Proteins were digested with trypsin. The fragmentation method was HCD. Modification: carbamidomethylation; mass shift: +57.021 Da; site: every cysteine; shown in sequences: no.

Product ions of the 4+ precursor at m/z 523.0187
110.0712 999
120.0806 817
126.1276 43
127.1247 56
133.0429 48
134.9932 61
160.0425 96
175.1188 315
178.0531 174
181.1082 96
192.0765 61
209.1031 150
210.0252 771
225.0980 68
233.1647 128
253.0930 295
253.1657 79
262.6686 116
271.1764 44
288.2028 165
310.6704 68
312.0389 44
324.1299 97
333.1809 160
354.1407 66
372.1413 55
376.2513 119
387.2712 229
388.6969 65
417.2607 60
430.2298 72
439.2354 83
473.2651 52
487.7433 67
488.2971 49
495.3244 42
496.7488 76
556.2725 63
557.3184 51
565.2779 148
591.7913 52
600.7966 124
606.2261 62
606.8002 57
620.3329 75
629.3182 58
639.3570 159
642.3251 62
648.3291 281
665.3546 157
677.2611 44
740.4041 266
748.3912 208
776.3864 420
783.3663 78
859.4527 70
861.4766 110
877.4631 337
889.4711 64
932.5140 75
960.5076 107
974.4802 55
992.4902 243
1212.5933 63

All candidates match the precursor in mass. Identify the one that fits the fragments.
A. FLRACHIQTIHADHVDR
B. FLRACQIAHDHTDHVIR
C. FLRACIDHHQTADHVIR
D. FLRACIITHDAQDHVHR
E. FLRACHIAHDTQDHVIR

B, sequence FLRACQIAHDHTDHVIR.

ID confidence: secure, 99%
Labelled peaks:
y1	175.1188
y2	288.2028
y3	387.2712
y4²⁺	262.6686
y5	639.3570
y6	740.4041
y7	877.4631
y7²⁺	439.2354
y8	992.4902
y8²⁺	496.7488
y9²⁺	565.2779
y10²⁺	600.7966
b3	417.2607
b4	488.2971
b5	648.3291
b6	776.3864
b6²⁺	388.6969
b7	889.4711
b8	960.5076
b10	1212.5933
b10²⁺	606.8002
b13²⁺	783.3663
y2-NH3	271.1764
y7-H2O	859.4527
y7-H2O²⁺	430.2298
y8-H2O	974.4802
y8-H2O²⁺	487.7433
y9-H2O²⁺	556.2725
y10-H2O²⁺	591.7913
a2	233.1647
a5	620.3329
a6	748.3912
a7	861.4766
a8	932.5140
internal AH-CO	181.1082
internal AH	209.1031
internal HD-CO	225.0980
internal HD	253.0930
internal AHD	324.1299
internal DHT	354.1407
imm(H)	110.0712
imm(F)	120.0806
imm(C(cam))	133.0429